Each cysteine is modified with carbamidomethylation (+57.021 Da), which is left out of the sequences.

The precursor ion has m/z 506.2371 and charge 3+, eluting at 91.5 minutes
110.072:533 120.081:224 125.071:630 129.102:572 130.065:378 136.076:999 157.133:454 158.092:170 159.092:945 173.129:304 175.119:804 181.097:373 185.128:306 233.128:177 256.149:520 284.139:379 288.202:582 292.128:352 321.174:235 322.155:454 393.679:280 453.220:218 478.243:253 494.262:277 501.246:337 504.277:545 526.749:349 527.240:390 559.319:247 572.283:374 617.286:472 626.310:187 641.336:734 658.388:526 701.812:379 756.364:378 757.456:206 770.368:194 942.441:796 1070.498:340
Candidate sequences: {"PWYQWDHSELR": "firm"}
Mods: none
Share of listed intensity explained: 56%
Bonds covered: 8 of 10
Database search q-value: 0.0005
Specificity: one end was not made by the enzyme
Order taken from the database: P1-W2, S8-E9
Ion assignments:
110.072	imm. H
136.076	imm. Y
158.092	y1-NH3
159.092	imm. W
175.119	y1
284.139	b2
288.202	y2
292.128	int. YQ
321.174	y5^2
504.277	y4
526.749	y8-H2O^2
527.240	y8-NH3^2
617.286	y9^2
641.336	y5
701.812	y10-NH3^2
756.364	y6
942.441	y7
1070.498	y8

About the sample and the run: In terms of species, the sample is from Mus musculus. Recorded for this sample: genotype: wild type; material: heart; extract: integral membrane fraction (carbonate-extracted); time: adult. enzyme=trypsin.